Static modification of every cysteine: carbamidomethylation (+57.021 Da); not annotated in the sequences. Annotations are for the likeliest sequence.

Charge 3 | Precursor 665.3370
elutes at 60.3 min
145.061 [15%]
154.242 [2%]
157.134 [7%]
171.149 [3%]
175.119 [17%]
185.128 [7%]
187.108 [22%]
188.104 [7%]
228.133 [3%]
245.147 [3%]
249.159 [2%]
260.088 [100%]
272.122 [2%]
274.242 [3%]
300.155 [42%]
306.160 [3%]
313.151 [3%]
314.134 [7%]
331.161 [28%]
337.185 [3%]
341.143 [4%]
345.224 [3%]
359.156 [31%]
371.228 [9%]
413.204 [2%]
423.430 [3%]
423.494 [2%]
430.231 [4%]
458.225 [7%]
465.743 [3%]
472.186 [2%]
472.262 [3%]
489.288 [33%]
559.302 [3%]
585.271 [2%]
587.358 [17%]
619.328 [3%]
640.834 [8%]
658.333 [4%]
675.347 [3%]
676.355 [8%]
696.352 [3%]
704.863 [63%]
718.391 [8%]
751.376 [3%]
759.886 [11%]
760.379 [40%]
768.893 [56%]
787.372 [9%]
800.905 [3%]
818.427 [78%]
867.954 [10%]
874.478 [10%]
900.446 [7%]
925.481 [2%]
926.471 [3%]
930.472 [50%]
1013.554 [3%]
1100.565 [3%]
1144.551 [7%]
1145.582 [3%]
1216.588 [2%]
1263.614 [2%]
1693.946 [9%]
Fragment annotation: 175.12 -> y1 | 489.29 -> y4 | 245.15 -> y4 2+ | 675.35 -> y6 | 559.30 -> y10 2+ | 640.83 -> y11 2+ | 676.36 -> y12 2+ | 704.86 -> y13 2+ | 768.89 -> y14 2+ | 818.43 -> y15 2+ | 867.95 -> y16 2+ | 925.48 -> y17 2+ | 145.06 -> b2 | 260.09 -> b3 | 359.16 -> b4 | 458.23 -> b5 | 472.26 -> y4-NH3 | 658.33 -> y6-NH3 | 787.37 -> y7-NH3 | 900.45 -> y8-NH3 | 1100.57 -> y10-NH3 | 696.35 -> y13-NH3 2+ | 759.89 -> y14-H2O 2+ | 760.38 -> y14-NH3 2+ | 341.14 -> b4-H2O | 331.16 -> a4 | 430.23 -> a5 | 228.13 -> internal VQ | 272.12 -> internal GDV
Call: SGDVVQGAYSLIEADGTRR - 99%
PTMs: none
Error: +1.3 ppm
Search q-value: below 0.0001
Taxon: Drosophila melanogaster
Precursor neutral mass: 1992.989 Da
Stretches of unproven order: S1-G2, S10-E13, A14-D15, G16-R18

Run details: The sample was taken from Drosophila melanogaster. The sample: material: flight muscle. Proteins were proteolysed with trypsin. Fragmentation was carried out by HCD, with Q Exactive HF as the instrument.